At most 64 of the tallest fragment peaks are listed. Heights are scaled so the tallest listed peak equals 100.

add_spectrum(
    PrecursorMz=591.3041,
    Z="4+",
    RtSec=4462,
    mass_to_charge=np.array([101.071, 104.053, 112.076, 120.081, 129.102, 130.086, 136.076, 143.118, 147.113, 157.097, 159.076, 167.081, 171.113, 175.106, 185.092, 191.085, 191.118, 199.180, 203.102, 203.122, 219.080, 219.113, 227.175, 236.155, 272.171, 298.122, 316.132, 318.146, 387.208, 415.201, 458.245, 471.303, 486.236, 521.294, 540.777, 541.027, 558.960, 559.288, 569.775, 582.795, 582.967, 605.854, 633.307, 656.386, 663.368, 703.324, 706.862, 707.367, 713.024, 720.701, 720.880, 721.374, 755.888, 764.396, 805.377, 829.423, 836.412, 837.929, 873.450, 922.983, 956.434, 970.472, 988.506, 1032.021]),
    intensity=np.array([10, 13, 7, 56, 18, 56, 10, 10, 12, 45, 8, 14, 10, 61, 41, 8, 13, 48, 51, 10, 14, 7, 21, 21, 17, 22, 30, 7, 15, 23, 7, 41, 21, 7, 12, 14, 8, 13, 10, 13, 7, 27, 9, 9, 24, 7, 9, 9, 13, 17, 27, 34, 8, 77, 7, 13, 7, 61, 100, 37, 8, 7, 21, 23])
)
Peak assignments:
* 471.303 = y4
* 236.155 = y4 2+
* 656.386 = y6
* 605.854 = y11 2+
* 663.368 = y12 2+
* 720.880 = y13 2+
* 764.396 = y14 2+
* 837.929 = y15 2+
* 558.960 = y15 3+
* 873.450 = y16 2+
* 922.983 = y17 2+
* 988.506 = y18 2+
* 1032.021 = y19 2+
* 720.701 = y20 3+
* 540.777 = y20 4+
* 203.102 = b2
* 755.888 = y14-NH3 2+
* 829.423 = y15-NH3 2+
* 185.092 = b2-H2O
* 175.106 = a2
* 129.102 = internal VG-CO
* 143.118 = internal VA-CO
* 157.097 = internal VG
* 171.113 = internal VA
* 191.085 = internal SM-CO
* 191.118 = internal AF-CO
* 219.080 = internal SM
* 219.113 = internal AF
* 298.122 = internal PSM-H2O
* 316.132 = internal PSM
* 318.146 = internal SMV
* 415.201 = internal PSMV
* 486.236 = internal PSMVA
* 633.307 = internal PSMVAF
* 101.071 = imm. Q
* 104.053 = imm. M
* 120.081 = imm. F
* 541.027 = y20 4+ isotope
Possible identities:
#1 TTPSMVAFSDDGERLVGQPAKR	confident
PTMs: none; Calculated mass: 2361.1747 Da; Mass error: +5.3 ppm; Bond coverage: 12 of 21; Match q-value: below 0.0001; Observed mass: 2361.187 Da; Order not shown by the fragments: G12-V16, G17-Q18, P19-R22

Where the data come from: A ground-truth metaproteomics dataset built to benchmark statistical methods for differential protein abundance. Six microbes were grown in biological quadruplicate under one or two conditions (temperature, light, medium, or closely related strains) and their peptides were mixed at defined ratios into three background matrices (mouse feces, sterile corn root, gnotobiotic mouse feces), giving 13 mixes of different complexity in quadruplicate; pure cultures were also measured. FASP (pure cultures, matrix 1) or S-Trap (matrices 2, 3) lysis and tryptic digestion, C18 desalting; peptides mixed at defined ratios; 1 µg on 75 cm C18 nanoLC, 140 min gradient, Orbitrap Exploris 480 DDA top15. Cleavage enzyme: trypsin. Mass spectrometer: Orbitrap Exploris 480. Fragmentation method: HCD.